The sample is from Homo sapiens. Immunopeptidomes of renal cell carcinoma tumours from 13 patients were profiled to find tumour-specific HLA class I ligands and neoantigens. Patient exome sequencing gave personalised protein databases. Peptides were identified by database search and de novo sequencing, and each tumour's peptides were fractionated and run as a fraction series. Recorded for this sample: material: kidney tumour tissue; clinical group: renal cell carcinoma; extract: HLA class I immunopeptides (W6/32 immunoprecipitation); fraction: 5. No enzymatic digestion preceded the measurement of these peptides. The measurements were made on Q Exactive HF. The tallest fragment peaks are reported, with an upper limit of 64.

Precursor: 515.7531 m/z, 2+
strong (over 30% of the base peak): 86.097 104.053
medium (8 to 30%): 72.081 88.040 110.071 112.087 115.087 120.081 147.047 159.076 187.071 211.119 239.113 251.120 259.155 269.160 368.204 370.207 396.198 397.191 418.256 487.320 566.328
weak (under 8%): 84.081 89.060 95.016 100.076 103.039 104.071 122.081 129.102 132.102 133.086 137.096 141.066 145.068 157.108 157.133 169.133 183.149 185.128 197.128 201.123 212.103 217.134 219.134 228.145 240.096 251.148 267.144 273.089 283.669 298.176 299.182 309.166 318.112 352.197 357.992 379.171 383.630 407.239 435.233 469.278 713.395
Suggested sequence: DAMFPVTHI
Confidence: high
Theoretical neutral mass: 1029.4954 Da
Explained intensity: 60%
Cleavages seen: 7 of 8
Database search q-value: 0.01
Measured neutral mass: 1029.492 Da
Stretches of unproven order: D1-A2
Peak assignments:
132.10 y1
269.16 y2
370.21 y3
469.28 y4
566.33 y5
283.67 y5 2+
713.40 y6
187.07 b2
318.11 b3
251.15 y2-H2O
352.20 y3-H2O
88.04 a1
159.08 a2
169.13 internal PV-CO
197.13 internal PV
201.12 internal VT
211.12 internal TH-CO
239.11 internal TH
298.18 internal PVT
435.23 internal PVTH
72.08 imm V
86.10 imm L/I
104.05 imm M
110.07 imm H
120.08 imm F